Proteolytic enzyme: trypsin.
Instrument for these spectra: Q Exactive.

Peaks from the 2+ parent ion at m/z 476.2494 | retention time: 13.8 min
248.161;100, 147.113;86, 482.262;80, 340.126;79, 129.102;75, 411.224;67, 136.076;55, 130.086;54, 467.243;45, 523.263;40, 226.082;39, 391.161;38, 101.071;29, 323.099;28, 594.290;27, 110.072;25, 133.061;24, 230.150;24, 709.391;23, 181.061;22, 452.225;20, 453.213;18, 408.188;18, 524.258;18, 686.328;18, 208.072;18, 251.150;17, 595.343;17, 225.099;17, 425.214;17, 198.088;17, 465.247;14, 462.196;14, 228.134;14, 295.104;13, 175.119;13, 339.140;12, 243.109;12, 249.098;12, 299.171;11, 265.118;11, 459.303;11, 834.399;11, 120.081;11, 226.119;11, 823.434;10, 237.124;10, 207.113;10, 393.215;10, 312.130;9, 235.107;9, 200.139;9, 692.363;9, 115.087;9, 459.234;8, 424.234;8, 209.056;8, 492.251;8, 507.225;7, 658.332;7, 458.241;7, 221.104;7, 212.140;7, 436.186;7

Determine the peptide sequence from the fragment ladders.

The precursor is at m/z 476.2494, its charge is 2+, and its neutral mass is 950.484 Da.

y series, C-terminal end first, starting from the mass of water plus a proton (19.018):
y1 147.113: +128.095 = K
y2 248.161: +101.048 = T
y3 411.224: +163.063 = Y
y4 482.262: +71.038 = A
y5 595.343: +113.081 = L/I
y6 709.391: +114.048 = N
y7 823.434: +114.043 = N
End of the y ladder to MH+: 128.06 = Q

The matched peptide reads QNNLAYTK and has a calculated mass of 950.482 Da. The ladders do not distinguish L from I.

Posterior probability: 99%
Assignments:
a1	101.07
y1-H2O	129.10
y1-NH3	130.09
Y immonium	136.08
y1	147.11
int. NL-CO	200.14
int. AY-CO	207.11
b2-H2O	225.10
b2-NH3	226.08
int. NL	228.13
y2-H2O	230.15
int. AY	235.11
int. YT-CO	237.12
b2	243.11
y2	248.16
int. YT	265.12
int. NLA	299.17
b3-H2O	339.14
b3-NH3	340.13
y3-H2O	393.22
y3	411.22
b4-H2O	452.23
b4-NH3	453.21
prec-H2O++	467.24
y4	482.26
b5-H2O	523.26
y5	595.34
b6-H2O	686.33
y6-NH3	692.36
y6	709.39
y7	823.43